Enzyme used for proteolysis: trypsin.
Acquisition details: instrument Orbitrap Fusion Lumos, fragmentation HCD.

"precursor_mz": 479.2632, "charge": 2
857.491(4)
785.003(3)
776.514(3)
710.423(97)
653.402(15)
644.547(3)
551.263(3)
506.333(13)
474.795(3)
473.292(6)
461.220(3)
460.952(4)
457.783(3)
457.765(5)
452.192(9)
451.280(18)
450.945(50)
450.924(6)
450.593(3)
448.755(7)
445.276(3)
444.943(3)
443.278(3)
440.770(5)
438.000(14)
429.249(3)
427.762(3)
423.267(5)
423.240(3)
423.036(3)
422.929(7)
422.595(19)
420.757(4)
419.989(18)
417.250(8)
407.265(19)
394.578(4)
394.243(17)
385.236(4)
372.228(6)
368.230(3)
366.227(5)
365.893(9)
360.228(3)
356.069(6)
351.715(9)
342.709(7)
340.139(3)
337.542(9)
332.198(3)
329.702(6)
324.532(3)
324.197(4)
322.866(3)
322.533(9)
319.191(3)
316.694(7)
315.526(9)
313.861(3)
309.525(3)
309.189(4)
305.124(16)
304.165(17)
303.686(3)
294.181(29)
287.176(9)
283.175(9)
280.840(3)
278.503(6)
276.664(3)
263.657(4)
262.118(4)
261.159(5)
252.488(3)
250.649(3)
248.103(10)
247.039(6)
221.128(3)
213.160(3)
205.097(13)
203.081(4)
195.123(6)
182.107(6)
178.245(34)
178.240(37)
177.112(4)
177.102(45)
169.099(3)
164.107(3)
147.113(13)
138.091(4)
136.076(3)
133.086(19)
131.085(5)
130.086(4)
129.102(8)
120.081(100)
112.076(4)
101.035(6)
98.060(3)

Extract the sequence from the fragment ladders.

From precursor m/z 479.2632 and charge 2+, the neutral mass comes to 956.512 Da.

In the y series, reading runs from the C-terminus and begins at water plus a proton (19.018):
y1 147.113: +128.095 = K
y2 294.181: +147.068 = F
y3 407.265: +113.084 = L/I
y4 506.333: +99.068 = V
y5 653.402: +147.069 = F
y6 710.423: +57.021 = G
y7 857.491: +147.068 = F
End of the y ladder to MH+: 100.03 = G with the terminal +43.01

For the b series, read from the N-terminus and start from a proton (1.007):
b1 101.035: +100.028 = G with the terminal +43.01
b2 248.103: +147.068 = F
b3 305.124: +57.021 = G
b4 452.192: +147.068 = F
b5 551.263: +99.071 = V
The whole peptide (MH+ - H2O) lies 388.25 above the last b ion, matching an open gap

Result: (carb)-GFGFVLFK, 956.512 Da (calculated). The steps do not tell L from I, so the letters chosen there are not shown by the ladders.

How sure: 90%
Interpreted peaks:
F immonium	120.081
y6	710.423
y2	294.181
y3	407.265
GFV internal	304.165
b3	305.124
y5	653.402
y4	506.333
y1	147.113
b2	248.103
b4	452.192
GFVL internal	417.250
y1-H2O	129.102
b1	101.035
y7	857.491
y1-NH3	130.086
b5	551.263
y7++	429.249
FVL internal	360.228